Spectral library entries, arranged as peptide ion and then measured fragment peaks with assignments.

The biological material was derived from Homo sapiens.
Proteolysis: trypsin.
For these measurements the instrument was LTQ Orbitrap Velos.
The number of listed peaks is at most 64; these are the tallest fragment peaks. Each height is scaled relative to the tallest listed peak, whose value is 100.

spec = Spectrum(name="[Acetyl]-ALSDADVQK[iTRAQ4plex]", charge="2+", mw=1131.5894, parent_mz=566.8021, ions={102.055: 5, 129.066: 5, 129.102: 10, 130.086: 13, 131.082: 6, 136.076: 8, 141.066: 5, 145.108: 21, 147.113: 9, 157.060: 6, 159.077: 15, 172.097: 14, 173.129: 4, 175.072: 6, 179.049: 6, 183.113: 23, 184.097: 64, 187.071: 11, 187.109: 7, 200.092: 5, 201.124: 7, 203.066: 17, 211.107: 16, 218.161: 8, 227.139: (24, "b2"), 228.183: 8, 229.118: 14, 239.115: 6, 240.099: 7, 246.157: 15, 247.129: 68, 258.145: 5, 269.113: 13, 274.103: (7, "int(SDA)"), 289.214: 4, 291.215: (85, "y1"), 294.145: 24, 296.161: (4, "b3-H2O"), 297.157: 5, 298.140: (17, "int(LSD-H2O)"), 302.099: (11, "int(DAD)"), 315.167: 5, 316.149: (7, "int(LSD)"), 340.151: 22, 358.163: 5, 371.121: 4, 374.215: 15, 389.130: (11, "int(SDAD)"), 397.171: 10, 401.264: (27, "y2-H2O"), 402.247: (46, "y2-NH3"), 419.274: (19, "y2"), 429.088: 5, 460.265: 20, 470.247: 5, 487.260: 4, 488.259: 100, 518.343: (30, "y3"), 559.333: 28, 587.328: 51, 633.370: (14, "y4"), 700.418: 4, 704.403: (8, "y5"), 906.467: (5, "y7")})
Estimated confidence: firm, 99%